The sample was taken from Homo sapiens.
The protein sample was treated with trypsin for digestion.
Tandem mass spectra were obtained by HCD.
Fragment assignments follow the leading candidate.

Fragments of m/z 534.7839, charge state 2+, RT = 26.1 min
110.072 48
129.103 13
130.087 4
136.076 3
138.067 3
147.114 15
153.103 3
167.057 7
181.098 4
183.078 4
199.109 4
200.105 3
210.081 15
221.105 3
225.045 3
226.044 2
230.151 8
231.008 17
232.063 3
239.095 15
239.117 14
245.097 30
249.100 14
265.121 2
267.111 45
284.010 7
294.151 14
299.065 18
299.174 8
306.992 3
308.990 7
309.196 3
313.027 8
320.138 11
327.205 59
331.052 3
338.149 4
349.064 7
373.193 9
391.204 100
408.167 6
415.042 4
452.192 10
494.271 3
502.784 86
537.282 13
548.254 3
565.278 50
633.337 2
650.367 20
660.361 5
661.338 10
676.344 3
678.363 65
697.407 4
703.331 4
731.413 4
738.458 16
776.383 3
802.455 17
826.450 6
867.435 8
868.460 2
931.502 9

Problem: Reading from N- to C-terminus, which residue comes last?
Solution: K, that is, lysine.

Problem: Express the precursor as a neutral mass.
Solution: From (m/z − 1.00728) × 2 we get 1067.553 Da.

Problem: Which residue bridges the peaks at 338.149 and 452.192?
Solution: A difference of 114.043 is observed; it matches asparagine (N), residue mass 114.043.

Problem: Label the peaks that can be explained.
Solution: {"y3+": 391.204, "p-CH4SO++": 502.784, "b6+": 678.363, "y3-CH4SO+": 327.205, "b5+": 565.278, "Imm-H": 110.072, "b2+": 267.111, "int. PM[Oxidation]": 245.097, "a6+": 650.367, "y7+": 802.455, "y7-CH4SO+": 738.458, "y1+": 147.114, "b2-H2O+": 249.100, "a2+": 239.117, "y2+": 294.151, "y1-H2O+": 129.103, "a5+": 537.282, "b3-H2O+": 320.138, "b6-NH3+": 661.338, "b4+": 452.192, "y3-H2O+": 373.193, "y8+": 931.502, "y2-CH4SO+": 230.151, "int. ANL": 299.174, "b3+": 338.149, "y1-NH3+": 130.087, "y6+": 731.413, "b5-NH3+": 548.254}

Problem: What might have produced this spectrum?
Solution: HEANLLPM[Oxidation]K
ID confidence: high, 99%

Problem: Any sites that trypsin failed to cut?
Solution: None present.

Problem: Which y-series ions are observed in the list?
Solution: y1, y2, y3, y6, y7 and y8.

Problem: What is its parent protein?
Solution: Growth arrest-specific protein 2 (GAS2, O43903), residues 29 to 37.